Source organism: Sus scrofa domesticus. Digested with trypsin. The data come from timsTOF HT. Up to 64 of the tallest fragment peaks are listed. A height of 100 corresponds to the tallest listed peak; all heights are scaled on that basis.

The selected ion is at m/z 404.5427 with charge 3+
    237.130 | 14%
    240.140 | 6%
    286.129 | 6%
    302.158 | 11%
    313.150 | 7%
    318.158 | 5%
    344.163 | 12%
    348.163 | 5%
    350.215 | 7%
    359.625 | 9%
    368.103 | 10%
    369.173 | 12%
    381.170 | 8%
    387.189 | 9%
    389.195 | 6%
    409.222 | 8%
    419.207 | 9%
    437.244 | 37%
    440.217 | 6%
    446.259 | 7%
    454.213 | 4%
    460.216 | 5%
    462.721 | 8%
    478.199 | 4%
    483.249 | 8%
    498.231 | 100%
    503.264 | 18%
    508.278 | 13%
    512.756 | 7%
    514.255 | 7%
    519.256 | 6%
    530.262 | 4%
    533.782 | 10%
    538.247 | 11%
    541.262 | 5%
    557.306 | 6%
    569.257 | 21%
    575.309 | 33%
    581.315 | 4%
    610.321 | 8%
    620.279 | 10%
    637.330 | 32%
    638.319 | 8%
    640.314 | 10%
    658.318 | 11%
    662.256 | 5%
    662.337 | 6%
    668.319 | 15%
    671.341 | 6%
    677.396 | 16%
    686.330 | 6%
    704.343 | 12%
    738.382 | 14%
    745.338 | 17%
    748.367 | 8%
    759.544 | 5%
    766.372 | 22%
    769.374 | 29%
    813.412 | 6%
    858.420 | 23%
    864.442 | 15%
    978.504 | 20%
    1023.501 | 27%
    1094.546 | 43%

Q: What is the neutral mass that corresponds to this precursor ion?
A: In daltons, 1210.606, from (m/z − 1.00728) × 3.

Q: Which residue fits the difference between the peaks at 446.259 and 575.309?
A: The residue matching the gap of 129.050 is glutamate (E), residue mass 129.043.

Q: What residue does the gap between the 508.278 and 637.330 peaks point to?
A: With a residue mass of 129.043, glutamate (E) matches the gap of 129.052.

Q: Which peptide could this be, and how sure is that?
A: VHLSAEEKEAV
Posterior probability: 99%

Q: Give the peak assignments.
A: [(446.259, "y4"), (575.309, "y5"), (704.343, "y6"), (237.130, "b2"), (350.215, "b3"), (437.244, "b4"), (508.278, "b5"), (637.330, "b6"), (766.372, "b7"), (1023.501, "b9"), (1094.546, "b10"), (686.330, "y6-H2O"), (344.163, "y6-NH3 2+"), (748.367, "b7-H2O"), (369.173, "internal EEK-H2O"), (387.189, "internal EEK")]

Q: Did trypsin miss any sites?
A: After K8; 1 in total.

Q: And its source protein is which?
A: Hemoglobin subunit beta (HBB, P02067), residues 2 to 12; number of other genes with the same peptide: 9.

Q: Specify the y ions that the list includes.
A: y4, y5 and y6.